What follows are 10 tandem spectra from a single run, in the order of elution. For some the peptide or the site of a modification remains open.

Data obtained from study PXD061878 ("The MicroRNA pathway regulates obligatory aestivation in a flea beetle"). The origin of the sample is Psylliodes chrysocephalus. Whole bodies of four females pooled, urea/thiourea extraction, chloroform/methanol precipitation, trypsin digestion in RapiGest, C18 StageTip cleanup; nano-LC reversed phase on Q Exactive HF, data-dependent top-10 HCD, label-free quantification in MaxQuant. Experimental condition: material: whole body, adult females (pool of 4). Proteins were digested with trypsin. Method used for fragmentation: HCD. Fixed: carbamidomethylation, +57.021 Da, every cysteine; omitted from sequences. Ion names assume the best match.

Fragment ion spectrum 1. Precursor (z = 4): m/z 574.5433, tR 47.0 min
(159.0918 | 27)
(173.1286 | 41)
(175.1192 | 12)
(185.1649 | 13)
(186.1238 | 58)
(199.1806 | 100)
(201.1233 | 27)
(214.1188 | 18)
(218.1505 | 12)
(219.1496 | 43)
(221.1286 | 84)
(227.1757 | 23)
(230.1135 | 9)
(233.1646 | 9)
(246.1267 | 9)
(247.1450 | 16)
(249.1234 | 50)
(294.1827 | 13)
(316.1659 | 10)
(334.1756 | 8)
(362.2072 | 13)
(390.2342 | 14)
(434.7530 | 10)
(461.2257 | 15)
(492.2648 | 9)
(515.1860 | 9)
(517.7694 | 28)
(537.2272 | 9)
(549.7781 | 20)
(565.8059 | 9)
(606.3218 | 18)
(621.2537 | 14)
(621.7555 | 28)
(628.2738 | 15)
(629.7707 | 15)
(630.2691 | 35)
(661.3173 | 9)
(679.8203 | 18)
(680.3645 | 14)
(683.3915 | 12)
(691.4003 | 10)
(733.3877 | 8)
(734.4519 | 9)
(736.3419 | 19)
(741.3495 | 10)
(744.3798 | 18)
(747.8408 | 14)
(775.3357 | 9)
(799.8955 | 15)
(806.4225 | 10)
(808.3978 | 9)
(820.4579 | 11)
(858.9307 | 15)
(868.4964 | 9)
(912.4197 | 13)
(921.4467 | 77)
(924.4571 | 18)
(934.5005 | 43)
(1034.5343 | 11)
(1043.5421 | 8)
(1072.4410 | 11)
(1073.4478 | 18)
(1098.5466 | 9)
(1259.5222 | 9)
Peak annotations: y4 = 390.2342; y7 = 683.3915; y9 = 868.4964; y9²⁺ = 434.7530; y10²⁺ = 492.2648; y11 = 1098.5466; y11²⁺ = 549.7781; y12²⁺ = 606.3218; y14²⁺ = 744.3798; y15²⁺ = 808.3978; y16²⁺ = 858.9307; y17²⁺ = 924.4571; b2 = 247.1450; b3 = 334.1756; y15-NH3²⁺ = 799.8955; b3-H2O = 316.1659; a2 = 219.1496
Match: VFSIMTQEFLDDGKGHVSGVK at M+1
Assignment confidence: 99%

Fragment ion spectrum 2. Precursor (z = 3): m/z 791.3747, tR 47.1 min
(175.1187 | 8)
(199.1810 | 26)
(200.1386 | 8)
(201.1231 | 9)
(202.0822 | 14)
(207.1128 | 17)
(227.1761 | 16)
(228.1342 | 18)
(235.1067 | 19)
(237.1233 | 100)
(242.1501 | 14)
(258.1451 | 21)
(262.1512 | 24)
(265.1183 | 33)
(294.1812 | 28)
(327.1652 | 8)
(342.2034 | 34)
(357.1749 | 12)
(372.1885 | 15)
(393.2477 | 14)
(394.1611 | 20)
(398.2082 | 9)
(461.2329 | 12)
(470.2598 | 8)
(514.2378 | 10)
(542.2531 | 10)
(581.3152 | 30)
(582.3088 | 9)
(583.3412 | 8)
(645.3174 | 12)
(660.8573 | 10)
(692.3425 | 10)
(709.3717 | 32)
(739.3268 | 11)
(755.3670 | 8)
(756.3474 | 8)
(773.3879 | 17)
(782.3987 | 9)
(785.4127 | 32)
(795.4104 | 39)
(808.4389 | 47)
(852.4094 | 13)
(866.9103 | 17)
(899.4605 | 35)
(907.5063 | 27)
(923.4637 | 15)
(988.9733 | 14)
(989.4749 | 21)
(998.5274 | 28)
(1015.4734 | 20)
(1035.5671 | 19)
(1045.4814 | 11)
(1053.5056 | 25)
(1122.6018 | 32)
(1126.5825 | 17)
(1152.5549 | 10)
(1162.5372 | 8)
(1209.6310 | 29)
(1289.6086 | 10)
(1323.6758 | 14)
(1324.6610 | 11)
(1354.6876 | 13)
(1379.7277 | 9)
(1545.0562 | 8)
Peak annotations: y1 = 175.1187; y2 = 262.1512; y4 = 514.2378; y7 = 795.4104; y7²⁺ = 398.2082; y10 = 1152.5549; y11 = 1289.6086; y11²⁺ = 645.3174; y15²⁺ = 866.9103; y16²⁺ = 923.4637; y17²⁺ = 988.9733; y18²⁺ = 1053.5056; b2 = 265.1183; b3 = 394.1611; a2 = 237.1233; y17²⁺ 13C = 989.4749
Match: TYEMLNSELHDELPALHDSR at M+2
Assignment confidence: 99%

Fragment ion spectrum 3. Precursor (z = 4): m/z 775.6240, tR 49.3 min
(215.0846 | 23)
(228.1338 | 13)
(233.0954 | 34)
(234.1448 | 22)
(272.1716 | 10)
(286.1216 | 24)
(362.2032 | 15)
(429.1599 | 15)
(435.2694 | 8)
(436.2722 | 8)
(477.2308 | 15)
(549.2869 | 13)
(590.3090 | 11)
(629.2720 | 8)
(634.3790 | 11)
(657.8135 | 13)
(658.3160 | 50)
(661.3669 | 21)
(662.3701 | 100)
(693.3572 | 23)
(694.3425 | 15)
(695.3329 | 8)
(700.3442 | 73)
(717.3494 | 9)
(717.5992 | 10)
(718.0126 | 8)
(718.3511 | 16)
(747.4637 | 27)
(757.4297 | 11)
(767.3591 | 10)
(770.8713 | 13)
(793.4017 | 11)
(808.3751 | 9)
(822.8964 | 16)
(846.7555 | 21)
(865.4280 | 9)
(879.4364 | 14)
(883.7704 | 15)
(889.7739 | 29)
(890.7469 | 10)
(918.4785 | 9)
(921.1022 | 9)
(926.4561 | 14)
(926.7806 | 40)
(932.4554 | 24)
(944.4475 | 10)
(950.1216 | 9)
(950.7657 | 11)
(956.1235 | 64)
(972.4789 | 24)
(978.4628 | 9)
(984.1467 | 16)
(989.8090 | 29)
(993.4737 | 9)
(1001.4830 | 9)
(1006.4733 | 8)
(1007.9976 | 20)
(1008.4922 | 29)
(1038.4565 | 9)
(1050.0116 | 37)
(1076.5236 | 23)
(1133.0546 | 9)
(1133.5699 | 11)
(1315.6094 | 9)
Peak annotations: y2 = 234.1448; y3 = 362.2032; y4 = 477.2308; y5 = 590.3090; y8 = 918.4785; y12²⁺ = 693.3572; y15²⁺ = 822.8964; y16²⁺ = 879.4364; y17²⁺ = 972.4789; y18²⁺ = 1007.9976; y19²⁺ = 1076.5236; y19³⁺ = 718.0126; y20²⁺ = 1133.0546; y21³⁺ = 793.4017; y22³⁺ = 846.7555; y23³⁺ = 889.7739; y24³⁺ = 932.4554; y25³⁺ = 956.1235; y25⁴⁺ = 717.3494; y26³⁺ = 989.8090; b2 = 233.0954; b2-H2O = 215.0846; b3-H2O = 286.1216; prec-H2O⁴⁺ = 770.8713; LIHA internal = 435.2694; y25⁴⁺ 13C = 717.5992; y19³⁺ 13C = 718.3511; y18²⁺ 13C = 1008.4922
Match: MTAQECLIHAWLSGDHSDKTQVIDQSK at M+1
Assignment confidence: 98%

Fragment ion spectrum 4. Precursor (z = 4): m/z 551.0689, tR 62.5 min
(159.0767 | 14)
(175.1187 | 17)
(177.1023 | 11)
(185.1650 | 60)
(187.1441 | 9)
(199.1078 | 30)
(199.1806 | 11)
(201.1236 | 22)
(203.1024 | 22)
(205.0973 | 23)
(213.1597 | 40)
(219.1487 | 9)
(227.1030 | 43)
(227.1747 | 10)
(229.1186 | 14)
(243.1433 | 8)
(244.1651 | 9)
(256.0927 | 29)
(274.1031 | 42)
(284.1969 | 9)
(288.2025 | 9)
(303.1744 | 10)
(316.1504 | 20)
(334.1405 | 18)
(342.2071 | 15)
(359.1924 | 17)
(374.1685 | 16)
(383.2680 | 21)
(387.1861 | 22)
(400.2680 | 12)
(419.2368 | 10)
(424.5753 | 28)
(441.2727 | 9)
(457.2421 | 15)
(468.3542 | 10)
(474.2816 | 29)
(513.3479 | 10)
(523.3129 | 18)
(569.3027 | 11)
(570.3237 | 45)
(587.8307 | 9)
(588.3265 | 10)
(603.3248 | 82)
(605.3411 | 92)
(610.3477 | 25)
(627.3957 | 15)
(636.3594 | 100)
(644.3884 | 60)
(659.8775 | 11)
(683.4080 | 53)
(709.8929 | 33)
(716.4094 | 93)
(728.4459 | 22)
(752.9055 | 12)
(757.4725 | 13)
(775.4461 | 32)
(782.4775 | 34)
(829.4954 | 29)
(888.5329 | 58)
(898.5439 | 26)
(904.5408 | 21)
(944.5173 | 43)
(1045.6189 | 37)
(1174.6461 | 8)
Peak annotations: y2 = 244.1651; y3 = 400.2680; y4 = 513.3479; y5 = 627.3957; y6 = 728.4459; y8 = 898.5439; y9 = 1045.6189; y9²⁺ = 523.3129; y10 = 1174.6461; y10²⁺ = 587.8307; y11²⁺ = 636.3594; y11³⁺ = 424.5753; y12²⁺ = 709.8929; b2 = 243.1433; b3 = 342.2071; b4 = 457.2421; b5 = 570.3237; b6 = 683.4080; b7 = 782.4775; EFG internal = 334.1405; FPE internal = 374.1685; VDIL internal = 441.2727
Match: NKVDILVFPEFGLTNIRPK at M+1
Assignment confidence: 99%

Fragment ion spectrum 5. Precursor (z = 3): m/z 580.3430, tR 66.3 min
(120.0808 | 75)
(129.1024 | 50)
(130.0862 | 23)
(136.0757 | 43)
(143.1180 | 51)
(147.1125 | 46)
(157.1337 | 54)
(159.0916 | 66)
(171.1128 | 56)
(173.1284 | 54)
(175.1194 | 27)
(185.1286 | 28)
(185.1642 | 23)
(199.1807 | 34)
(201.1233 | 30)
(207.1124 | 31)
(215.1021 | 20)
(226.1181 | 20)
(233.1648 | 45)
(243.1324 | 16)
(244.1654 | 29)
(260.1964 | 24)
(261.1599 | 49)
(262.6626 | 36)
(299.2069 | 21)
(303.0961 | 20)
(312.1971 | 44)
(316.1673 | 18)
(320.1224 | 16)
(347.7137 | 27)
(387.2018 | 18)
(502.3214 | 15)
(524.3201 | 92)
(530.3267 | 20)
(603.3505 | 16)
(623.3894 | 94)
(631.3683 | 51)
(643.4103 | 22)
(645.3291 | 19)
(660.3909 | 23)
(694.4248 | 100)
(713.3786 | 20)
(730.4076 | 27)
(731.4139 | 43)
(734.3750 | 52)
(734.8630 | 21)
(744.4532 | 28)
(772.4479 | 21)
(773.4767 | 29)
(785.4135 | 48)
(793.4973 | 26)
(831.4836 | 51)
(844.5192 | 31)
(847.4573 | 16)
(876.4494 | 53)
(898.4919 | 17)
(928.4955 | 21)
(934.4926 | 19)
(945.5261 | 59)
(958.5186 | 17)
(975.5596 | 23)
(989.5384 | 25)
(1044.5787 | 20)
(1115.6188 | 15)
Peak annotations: y1 = 147.1125; y2 = 260.1964; y4 = 502.3214; y5 = 631.3683; y6 = 744.4532; y7 = 831.4836; y8 = 945.5261; y9 = 1044.5787; y10 = 1115.6188; b3 = 299.2069; b5 = 524.3201; b5²⁺ = 262.6626; b6 = 623.3894; b6²⁺ = 312.1971; b7 = 694.4248; b7²⁺ = 347.7137; b8 = 793.4973; y1-H2O = 129.1024; y1-NH3 = 130.0862; y8-NH3 = 928.4955; b14-NH3²⁺ = 731.4139
Match: KGLPQVAVNSLEELLK at M+1
Assignment confidence: 99%

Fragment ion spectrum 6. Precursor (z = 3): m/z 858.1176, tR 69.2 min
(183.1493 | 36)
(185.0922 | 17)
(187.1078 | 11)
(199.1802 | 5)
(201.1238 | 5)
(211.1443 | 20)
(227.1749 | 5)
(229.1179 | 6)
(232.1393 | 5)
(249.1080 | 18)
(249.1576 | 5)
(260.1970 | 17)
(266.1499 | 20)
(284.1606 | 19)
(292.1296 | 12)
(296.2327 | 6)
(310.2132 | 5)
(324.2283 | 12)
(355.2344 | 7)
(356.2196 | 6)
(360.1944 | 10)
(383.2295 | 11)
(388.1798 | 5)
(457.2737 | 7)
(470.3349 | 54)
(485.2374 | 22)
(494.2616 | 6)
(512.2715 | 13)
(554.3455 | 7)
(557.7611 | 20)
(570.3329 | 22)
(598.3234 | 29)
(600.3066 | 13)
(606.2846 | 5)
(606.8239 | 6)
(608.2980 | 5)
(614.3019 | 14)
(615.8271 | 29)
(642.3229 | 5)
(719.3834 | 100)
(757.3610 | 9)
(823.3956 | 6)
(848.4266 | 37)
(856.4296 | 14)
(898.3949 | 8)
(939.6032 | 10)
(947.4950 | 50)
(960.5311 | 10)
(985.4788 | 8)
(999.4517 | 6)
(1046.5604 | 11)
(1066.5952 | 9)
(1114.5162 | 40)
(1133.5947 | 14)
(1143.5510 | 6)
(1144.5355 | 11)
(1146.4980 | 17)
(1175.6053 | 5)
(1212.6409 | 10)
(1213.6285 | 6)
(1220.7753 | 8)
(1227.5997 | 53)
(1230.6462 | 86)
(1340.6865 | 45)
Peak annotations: y2 = 232.1393; y7 = 719.3834; y7²⁺ = 360.1944; y8 = 848.4266; y9 = 947.4950; y10 = 1046.5604; y11 = 1133.5947; y12 = 1230.6462; y12²⁺ = 615.8271; b2 = 292.1296; b6 = 757.3610; b7 = 856.4296; b8 = 985.4788; b9 = 1114.5162; b9²⁺ = 557.7611; b10 = 1227.5997; b10²⁺ = 614.3019; b11 = 1340.6865; y12-H2O = 1212.6409; y12-NH3 = 1213.6285; y12-H2O²⁺ = 606.8239; IP-CO internal = 183.1493; PS internal = 185.0922; SV internal = 187.1078; II-CO internal = 199.1802; VE-CO internal = 201.1238; IP internal = 211.1443; II internal = 227.1749; VE internal = 229.1179; PSV-H2O internal = 266.1499; PSV internal = 284.1606; IIP internal = 324.2283; EII internal = 356.2196; PSVV internal = 383.2295; PSVVE internal = 512.2715
Match: YQNTLHVEEIIPSVVEPSFGVGR at M+2
Assignment confidence: 99%

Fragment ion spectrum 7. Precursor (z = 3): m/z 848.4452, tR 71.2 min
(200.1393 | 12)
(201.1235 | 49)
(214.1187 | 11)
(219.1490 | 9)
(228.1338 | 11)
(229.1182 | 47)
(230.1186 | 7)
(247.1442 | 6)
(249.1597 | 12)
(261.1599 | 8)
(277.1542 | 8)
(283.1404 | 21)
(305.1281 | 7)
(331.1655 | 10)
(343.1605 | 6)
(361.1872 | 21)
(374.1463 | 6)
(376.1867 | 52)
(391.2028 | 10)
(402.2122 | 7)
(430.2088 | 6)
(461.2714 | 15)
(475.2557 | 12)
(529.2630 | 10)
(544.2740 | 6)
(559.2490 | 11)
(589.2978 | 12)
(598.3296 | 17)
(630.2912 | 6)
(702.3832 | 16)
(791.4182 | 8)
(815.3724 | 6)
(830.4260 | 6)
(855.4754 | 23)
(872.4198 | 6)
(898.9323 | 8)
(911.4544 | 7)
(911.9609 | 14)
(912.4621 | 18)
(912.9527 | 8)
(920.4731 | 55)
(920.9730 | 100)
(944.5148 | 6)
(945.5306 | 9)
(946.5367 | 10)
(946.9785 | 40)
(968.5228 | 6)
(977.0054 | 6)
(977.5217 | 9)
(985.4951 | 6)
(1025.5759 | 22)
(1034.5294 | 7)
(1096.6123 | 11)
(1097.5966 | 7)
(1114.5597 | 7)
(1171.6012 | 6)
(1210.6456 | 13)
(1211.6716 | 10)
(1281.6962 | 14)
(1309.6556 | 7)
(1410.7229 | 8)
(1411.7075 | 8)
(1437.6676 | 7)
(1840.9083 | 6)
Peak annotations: y4 = 461.2714; y5 = 598.3296; y8 = 855.4754; y10 = 1025.5759; y11 = 1096.6123; y12 = 1210.6456; y13 = 1281.6962; y14 = 1410.7229; y18²⁺ = 920.4731; y19²⁺ = 977.0054; b2 = 229.1182; b3 = 376.1867; b4 = 475.2557; b5 = 589.2978; b6 = 702.3832; y18-H2O²⁺ = 911.4544; y18-NH3²⁺ = 911.9609; b10-NH3 = 1114.5597; a2 = 201.1235; NI-CO internal = 200.1393; VN internal = 214.1187; FV-CO internal = 219.1490; NI internal = 228.1338; FV internal = 247.1442; LF internal = 261.1599; PAN internal = 283.1404; FVN internal = 361.1872; PANF internal = 430.2088; PANFE internal = 559.2490; PANFEA internal = 630.2912; y18-NH3²⁺ 13C = 912.4621; y18²⁺ 13C = 920.9730
Match: DLFVNIPANFEANAGIGSIHSNIK at M+2
Assignment confidence: 85%
Lower-ranked matches: DLFVNIPAN(deam)FEANAGIGSIHSNIK at M+1 - 10%
The extra dalton could be deamidation or an isotope peak.

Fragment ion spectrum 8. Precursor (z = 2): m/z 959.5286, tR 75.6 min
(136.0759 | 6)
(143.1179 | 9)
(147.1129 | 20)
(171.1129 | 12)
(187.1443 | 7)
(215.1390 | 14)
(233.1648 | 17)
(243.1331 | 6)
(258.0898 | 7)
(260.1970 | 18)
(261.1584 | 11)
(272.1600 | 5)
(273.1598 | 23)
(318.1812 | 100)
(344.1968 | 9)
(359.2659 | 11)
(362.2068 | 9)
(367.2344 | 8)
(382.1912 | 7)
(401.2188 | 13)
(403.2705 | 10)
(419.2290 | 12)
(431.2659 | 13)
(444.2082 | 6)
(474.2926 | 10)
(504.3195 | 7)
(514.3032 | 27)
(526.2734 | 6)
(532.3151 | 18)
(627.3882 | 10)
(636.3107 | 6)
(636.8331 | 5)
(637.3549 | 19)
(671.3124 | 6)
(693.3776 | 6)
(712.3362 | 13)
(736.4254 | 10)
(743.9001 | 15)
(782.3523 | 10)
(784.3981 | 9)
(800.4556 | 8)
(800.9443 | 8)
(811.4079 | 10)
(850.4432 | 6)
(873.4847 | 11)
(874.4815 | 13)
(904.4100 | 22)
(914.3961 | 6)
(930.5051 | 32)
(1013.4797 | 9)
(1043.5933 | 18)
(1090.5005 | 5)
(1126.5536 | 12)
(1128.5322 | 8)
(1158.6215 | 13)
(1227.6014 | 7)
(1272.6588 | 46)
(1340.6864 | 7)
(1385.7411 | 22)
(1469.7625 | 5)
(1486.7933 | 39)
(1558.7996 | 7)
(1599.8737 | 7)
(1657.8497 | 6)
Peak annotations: y1 = 147.1129; y2 = 260.1970; y3 = 359.2659; y4 = 474.2926; y5 = 637.3549; y6 = 736.4254; y7 = 873.4847; y8 = 930.5051; y9 = 1043.5933; y10 = 1158.6215; y11 = 1272.6588; y11²⁺ = 636.8331; y12 = 1385.7411; y12²⁺ = 693.3776; y13 = 1486.7933; y13²⁺ = 743.9001; y14 = 1599.8737; b2 = 171.1129; b3 = 318.1812; b4 = 431.2659; b5 = 532.3151; b14 = 1558.7996; b15 = 1657.8497; y13-NH3 = 1469.7625; b5-H2O = 514.3032; b6-H2O = 627.3882; a2 = 143.1179; a4 = 403.2705; a5 = 504.3195; IT-CO internal = 187.1443; IT internal = 215.1390; LF-CO internal = 233.1648; LF internal = 261.1584; FIT-H2O internal = 344.1968; FIT internal = 362.2068; TIND internal = 444.2082; Imm-Y = 136.0759; y7 13C = 874.4815
Match: GLFITINDIGHVYDVIK at M+1
Assignment confidence: 99%

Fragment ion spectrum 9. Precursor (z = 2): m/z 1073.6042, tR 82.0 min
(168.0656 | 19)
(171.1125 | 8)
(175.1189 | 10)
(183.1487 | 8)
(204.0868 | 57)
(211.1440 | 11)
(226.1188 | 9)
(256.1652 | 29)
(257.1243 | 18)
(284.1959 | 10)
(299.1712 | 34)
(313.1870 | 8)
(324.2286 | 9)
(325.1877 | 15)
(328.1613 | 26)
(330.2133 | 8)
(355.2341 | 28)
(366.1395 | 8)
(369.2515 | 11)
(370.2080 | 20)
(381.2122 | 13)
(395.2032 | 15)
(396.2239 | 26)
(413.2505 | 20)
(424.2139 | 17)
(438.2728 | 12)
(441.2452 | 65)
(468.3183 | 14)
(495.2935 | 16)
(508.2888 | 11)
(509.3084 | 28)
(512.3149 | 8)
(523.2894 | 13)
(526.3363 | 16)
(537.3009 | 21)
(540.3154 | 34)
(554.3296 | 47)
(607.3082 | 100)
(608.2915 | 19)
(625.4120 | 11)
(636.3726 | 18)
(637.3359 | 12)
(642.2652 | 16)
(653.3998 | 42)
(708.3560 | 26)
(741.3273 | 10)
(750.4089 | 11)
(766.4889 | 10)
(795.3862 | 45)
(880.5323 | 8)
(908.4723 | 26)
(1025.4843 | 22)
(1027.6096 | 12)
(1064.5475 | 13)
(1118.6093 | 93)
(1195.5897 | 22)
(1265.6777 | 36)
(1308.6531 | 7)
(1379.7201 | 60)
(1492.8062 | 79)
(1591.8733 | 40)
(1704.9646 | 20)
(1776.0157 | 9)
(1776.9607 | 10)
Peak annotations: y3 = 381.2122; y5 = 607.3082; y6 = 708.3560; y7 = 795.3862; y8 = 908.4723; y10 = 1118.6093; y11 = 1265.6777; y12 = 1379.7201; y13 = 1492.8062; y14 = 1591.8733; y15 = 1704.9646; b2 = 171.1125; b3 = 299.1712; b4 = 370.2080; b5 = 441.2452; b6 = 554.3296; b7 = 653.3998; b8 = 766.4889; b9 = 880.5323; b6-NH3 = 537.3009; b7-NH3 = 636.3726; a5 = 413.2505; a6 = 526.3363; PI-CO internal = 183.1487; PI internal = 211.1440; AAL internal = 256.1652; GQA internal = 257.1243; ALV internal = 284.1959; PIL internal = 324.2286; GQAA internal = 328.1613; AALV internal = 355.2341
Match: IGQAALVINFPILSTPEFSK at M+1
Assignment confidence: 99%

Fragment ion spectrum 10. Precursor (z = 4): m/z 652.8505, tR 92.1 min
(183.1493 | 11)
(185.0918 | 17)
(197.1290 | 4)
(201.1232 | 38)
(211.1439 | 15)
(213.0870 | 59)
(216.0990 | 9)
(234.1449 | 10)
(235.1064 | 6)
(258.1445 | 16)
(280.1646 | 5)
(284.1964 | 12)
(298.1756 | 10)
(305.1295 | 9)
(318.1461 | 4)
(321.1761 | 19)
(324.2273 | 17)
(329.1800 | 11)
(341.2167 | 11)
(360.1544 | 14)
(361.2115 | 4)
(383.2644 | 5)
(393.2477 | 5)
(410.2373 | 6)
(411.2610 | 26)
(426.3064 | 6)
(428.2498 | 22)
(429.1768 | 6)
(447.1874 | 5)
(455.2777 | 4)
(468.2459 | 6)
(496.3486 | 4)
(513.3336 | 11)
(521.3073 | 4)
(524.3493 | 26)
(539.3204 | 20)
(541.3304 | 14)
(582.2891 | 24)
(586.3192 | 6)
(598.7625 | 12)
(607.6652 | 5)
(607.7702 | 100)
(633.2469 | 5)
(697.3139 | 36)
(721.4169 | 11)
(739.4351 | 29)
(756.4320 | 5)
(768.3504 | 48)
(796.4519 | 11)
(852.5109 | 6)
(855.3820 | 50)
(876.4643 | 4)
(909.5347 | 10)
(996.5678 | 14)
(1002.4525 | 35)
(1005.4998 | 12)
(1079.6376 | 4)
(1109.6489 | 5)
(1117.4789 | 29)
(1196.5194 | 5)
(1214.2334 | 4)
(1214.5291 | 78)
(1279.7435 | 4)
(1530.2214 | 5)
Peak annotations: y7 = 876.4643; b3 = 284.1964; b4 = 383.2644; b5 = 496.3486; b8 = 739.4351; b8-H2O = 721.4169
Match: LIGVIDAGTRTVQFCVFRTSHTK at M+2
Assignment confidence: 50%
Lower-ranked matches: LIGVIDAGTRTVQ(deam)FCVFRTSHTK at M+1 - 20%
The extra dalton could be deamidation or an isotope peak.